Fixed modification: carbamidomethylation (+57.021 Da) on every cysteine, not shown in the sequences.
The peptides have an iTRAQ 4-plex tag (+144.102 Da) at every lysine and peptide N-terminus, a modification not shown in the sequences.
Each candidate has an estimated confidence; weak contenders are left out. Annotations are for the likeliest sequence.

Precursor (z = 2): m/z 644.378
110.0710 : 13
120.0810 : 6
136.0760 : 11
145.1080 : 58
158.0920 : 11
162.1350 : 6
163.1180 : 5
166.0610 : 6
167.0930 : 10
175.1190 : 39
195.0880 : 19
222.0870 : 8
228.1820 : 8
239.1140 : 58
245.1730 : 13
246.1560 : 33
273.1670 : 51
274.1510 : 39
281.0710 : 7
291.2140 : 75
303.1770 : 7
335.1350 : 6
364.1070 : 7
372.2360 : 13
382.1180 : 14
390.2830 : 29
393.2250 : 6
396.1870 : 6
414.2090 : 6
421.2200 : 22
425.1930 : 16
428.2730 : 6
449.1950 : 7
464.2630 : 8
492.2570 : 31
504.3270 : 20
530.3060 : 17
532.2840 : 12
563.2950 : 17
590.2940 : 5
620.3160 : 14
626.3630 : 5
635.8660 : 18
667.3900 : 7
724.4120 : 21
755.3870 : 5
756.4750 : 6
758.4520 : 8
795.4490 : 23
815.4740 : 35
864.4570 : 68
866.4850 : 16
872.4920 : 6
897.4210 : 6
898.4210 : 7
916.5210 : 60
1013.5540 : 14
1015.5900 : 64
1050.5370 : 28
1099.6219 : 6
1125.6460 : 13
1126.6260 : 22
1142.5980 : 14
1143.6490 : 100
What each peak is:
175.1190,y_1 +R
246.1560,y_2 +A
303.1770,y_3 +G
532.2840,y_5 +TQ
758.4520,y_7 +II
815.4740,y_8 +G
916.5210,y_9 +T
1015.5900,y_10 +V
273.1670,b_1 +Q
372.2360,b_2 +V
530.3060,b_4 +TG
756.4750,b_6 +II
158.0920,y_1-NH3
414.2090,y_4-NH3
626.3630,b_5-NH3
245.1730,a_1
635.8660,p-NH3++
145.1080,intact tag
Proposed sequence: QVTGIITQGAR
Match confidence: near certain, 99%
Alternative assignments: none in contention
Elemental formula: C52[13C]3H98N17[15N]O17
Matched intensity: 35%
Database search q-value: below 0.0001
From protein: Lactadherin (Mfge8, P21956)
Protein's organism: Mus musculus
Measured neutral mass: 1286.741 Da

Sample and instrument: Organism: Mus musculus. Peptides were produced with trypsin as the protease. Note that the instrument was Q Exactive.